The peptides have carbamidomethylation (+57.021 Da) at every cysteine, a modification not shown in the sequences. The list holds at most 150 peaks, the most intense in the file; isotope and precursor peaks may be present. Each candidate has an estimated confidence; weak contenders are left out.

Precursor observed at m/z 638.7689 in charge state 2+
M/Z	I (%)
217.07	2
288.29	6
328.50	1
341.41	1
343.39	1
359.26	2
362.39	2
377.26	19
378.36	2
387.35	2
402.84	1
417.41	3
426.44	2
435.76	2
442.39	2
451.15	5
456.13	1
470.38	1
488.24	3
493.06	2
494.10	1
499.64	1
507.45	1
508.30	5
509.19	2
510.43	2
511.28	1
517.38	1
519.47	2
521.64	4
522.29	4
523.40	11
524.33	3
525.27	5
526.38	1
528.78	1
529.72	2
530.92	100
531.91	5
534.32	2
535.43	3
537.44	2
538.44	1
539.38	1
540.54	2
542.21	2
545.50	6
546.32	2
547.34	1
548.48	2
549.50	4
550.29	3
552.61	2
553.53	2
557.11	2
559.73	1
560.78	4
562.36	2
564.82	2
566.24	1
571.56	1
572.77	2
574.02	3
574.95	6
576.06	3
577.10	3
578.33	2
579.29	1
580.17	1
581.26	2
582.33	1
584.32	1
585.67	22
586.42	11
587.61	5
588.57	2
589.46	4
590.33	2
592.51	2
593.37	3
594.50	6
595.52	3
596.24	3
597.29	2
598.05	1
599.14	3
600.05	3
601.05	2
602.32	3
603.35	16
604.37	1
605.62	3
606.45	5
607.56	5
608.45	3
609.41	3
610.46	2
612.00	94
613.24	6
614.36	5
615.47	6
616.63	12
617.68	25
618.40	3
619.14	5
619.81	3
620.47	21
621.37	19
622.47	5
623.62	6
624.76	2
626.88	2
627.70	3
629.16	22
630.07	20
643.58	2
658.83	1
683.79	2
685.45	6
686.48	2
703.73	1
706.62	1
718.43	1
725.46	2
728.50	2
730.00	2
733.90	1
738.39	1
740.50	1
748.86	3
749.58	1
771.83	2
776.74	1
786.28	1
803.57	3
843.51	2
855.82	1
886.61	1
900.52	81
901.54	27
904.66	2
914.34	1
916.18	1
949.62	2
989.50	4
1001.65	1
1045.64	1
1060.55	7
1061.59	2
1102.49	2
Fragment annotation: {"288.29": "y2", "417.41": "y3", "803.57": "y6", "900.52": "y7", "1060.55": "y8", "530.92": "y8^2+", "377.26": "b3", "989.50": "b8", "1102.49": "b9", "359.26": "b3-18", "378.36": "b3 M+1", "901.54": "y7 M+1", "1061.59": "y8 M+1"}
Candidate: SECPCPEEIR
Confidence: 0.99
Error: +0.7 ppm; Matched intensity: 31%; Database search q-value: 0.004; Source protein: Ryanodine receptor 2 (Ryr2, E9Q401); Protein positions: 1983-1992; Protein's organism: Mus musculus; Neutral mass: 1275.523 Da

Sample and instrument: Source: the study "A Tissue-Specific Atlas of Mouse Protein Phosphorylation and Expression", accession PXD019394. Origin (species): Mus musculus. Conditions of this sample: run type: fraction series; material: brain; extract: whole proteome, in-gel tryptic digest; fraction: 1. The digestion used trypsin. MS/MS on LTQ Orbitrap, fragmentation by CID. Low-resolution MS/MS; allow 0.5 m/z on fragment masses.